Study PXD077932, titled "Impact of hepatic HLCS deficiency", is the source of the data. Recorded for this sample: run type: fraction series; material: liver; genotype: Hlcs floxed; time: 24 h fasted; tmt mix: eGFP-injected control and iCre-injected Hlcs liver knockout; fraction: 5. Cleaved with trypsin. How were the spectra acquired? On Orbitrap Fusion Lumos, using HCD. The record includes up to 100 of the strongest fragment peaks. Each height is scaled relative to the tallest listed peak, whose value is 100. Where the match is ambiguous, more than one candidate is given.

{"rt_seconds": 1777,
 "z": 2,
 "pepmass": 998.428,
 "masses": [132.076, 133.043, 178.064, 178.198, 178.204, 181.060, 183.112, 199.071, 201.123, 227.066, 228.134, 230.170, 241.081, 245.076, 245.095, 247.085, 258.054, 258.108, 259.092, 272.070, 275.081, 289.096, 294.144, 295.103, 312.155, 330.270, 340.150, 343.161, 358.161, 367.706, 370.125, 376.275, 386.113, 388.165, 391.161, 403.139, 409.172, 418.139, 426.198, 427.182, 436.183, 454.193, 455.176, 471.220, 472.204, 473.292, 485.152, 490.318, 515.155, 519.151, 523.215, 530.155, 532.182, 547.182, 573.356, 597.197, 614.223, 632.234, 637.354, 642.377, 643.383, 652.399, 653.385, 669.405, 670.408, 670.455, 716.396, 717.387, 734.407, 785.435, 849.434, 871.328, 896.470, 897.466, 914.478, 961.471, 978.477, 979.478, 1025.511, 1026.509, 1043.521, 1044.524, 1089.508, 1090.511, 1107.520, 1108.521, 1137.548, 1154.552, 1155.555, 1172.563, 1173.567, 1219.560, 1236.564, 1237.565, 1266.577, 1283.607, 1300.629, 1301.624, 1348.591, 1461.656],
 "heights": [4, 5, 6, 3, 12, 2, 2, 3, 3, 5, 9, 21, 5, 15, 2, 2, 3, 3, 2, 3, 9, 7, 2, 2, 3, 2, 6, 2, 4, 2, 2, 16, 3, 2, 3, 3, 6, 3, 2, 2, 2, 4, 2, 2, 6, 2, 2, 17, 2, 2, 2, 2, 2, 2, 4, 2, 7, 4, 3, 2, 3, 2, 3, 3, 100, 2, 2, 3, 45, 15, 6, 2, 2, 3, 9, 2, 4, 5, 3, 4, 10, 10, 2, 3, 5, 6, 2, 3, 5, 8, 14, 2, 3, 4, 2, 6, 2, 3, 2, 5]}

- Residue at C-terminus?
  Lysine [K].

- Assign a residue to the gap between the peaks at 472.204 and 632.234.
  Spacing 160.030 -> cysteine (C) with carbamidomethylation, residue mass 160.031.

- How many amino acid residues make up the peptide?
  Its length is 14 residues.

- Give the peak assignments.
  y(1): 376.275
y(2): 490.318
y(3): 637.354
y(4): 734.407
y(5): 849.434
y(6): 978.477
y(7): 1107.520
y(8): 1236.564
b(2): 245.076
b(3): 358.161
b(4): 472.204
b(5): 632.234
y(2)-17: 473.292
y(3)-64: 573.356
y(4)-64: 670.408
y(4)-18: 716.396
y(4)-17: 717.387
y(5)-64: 785.435
y(6)-64: 914.478
y(7)-64: 1043.521
y(7)-18: 1089.508
y(8)-64: 1172.563
y(9)-64: 1300.629
b(2)-18: 227.066
b(3)-18: 340.150
b(4)-18: 454.193
b(4)-17: 455.176
b(5)-18: 614.223
b(7)-18: 871.328
int(DLN): 343.161
int(LNC[Carbamidomethyl]): 388.165
int(NC[Carbamidomethyl]Q): 403.139
int(C[Carbamidomethyl]QE): 418.139
int(NC[Carbamidomethyl]QE): 532.182
int(C[Carbamidomethyl]QEE): 547.182
imm. C(cam): 133.043
tag ion: 230.170
y(7)-64+i: 1044.524
y(7)+i: 1108.521
y(8)+i: 1237.565

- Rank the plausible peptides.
  1. EDLNC[Carbamidomethyl]QEEEDPM[Oxidation]NK[TMT6plex], confident, 99%

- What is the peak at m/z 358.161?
  It is b(3) at m/z 358.161: the first 3 residues (EDL), charge 1+.

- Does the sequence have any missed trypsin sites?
  It has none.

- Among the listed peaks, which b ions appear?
  b2, b3, b4 and b5.

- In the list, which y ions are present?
  y1, y2, y3, y4, y5, y6, y7 and y8.